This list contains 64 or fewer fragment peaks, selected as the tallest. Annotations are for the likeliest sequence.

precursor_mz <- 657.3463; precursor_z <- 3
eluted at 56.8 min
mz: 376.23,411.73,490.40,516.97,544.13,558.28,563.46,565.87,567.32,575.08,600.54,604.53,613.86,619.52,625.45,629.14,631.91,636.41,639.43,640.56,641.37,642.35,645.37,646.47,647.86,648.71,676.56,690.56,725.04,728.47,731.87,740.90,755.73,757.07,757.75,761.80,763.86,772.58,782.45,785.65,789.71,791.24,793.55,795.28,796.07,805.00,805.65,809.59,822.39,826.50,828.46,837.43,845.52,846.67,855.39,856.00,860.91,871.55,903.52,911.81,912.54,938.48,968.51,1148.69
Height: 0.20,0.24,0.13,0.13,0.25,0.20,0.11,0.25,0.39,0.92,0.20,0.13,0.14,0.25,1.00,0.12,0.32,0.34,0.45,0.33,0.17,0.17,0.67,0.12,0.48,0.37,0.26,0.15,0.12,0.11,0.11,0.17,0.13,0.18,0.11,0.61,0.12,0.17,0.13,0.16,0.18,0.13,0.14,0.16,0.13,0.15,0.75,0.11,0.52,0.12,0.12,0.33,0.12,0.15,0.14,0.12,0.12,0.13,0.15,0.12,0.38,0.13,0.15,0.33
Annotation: 490.40 is y4, 619.52 is y5, 690.56 is y6, 837.43 is y7, 938.48 is y8, 1148.69 is y10, 575.08 is y10 2+, 376.23 is b8 2+, 822.39 is b9, 411.73 is b9 2+, 516.97 is b11 2+, 567.32 is b12 2+, 676.56 is b14 2+, 740.90 is b15 2+, 856.00 is b17 2+, 912.54 is b18 2+, 636.41 is b7-H2O, 631.91 is b13-H2O 2+
Suggested sequence: HLTSGSAPAPLTFAETELK [99%]
Calculated monoisotopic mass: 1969.0157 Da; Matched intensity: 34%; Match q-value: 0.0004

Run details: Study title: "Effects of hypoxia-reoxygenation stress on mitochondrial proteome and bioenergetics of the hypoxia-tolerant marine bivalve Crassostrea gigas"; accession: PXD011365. Sample: Magallana gigas. Experimental condition: material: gill mitochondria. For digestion, trypsin was used. How were the ions fragmented? By CID. Fragment masses are of low resolution, good to about 0.5 m/z.